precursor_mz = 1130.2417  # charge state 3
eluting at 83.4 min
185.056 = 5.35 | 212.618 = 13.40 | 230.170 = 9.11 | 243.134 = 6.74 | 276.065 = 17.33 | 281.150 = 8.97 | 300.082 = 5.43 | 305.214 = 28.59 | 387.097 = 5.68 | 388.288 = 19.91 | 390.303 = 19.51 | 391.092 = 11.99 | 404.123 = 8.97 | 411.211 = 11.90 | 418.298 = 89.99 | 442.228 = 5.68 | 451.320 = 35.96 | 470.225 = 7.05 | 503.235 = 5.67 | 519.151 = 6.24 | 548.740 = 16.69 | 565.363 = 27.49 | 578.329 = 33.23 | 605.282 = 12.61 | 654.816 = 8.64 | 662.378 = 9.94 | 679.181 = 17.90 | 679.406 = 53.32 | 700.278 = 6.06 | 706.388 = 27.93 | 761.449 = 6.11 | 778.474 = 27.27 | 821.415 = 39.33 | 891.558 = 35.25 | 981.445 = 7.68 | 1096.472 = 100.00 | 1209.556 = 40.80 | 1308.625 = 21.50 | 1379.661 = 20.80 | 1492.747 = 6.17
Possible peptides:
- (tmtpro)-IC(cam)QDC(cam)DLVALLEDDSGM(ox)ELLVNNK(tmtpro): 0.90
Chemical formula: C130[13C]14H240N32[15N]4O50S3
Calculated monoisotopic mass: 3387.6857 Da
Error: +5.2 ppm
Share of listed intensity explained: 81%
Bond coverage: 15 of 23
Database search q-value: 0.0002
Observed mass: 3387.703 Da
Peaks accounted for:
- 451.320: y1
- 565.363: y2
- 679.406: y3
- 778.474: y4
- 891.558: y5
- 418.298: b1
- 578.329: b2
- 706.388: b3
- 821.415: b4
- 981.445: b5
- 1096.472: b6
- 1209.556: b7
- 1308.625: b8
- 1379.661: b9
- 1492.747: b10
- 662.378: y3-NH3
- 761.449: y4-NH3
- 390.303: a1
- 243.134: internal LE
- 276.065: internal DC(cam)
- 391.092: internal DC(cam)D
- 404.123: internal C(cam)QD
- 519.151: internal QDC(cam)D
- 305.214: whole tag

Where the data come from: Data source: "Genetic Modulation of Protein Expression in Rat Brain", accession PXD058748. The material is from Rattus norvegicus. The digestion used trypsin. Spectra were acquired by HCD fragmentation; the instrument was Orbitrap Fusion.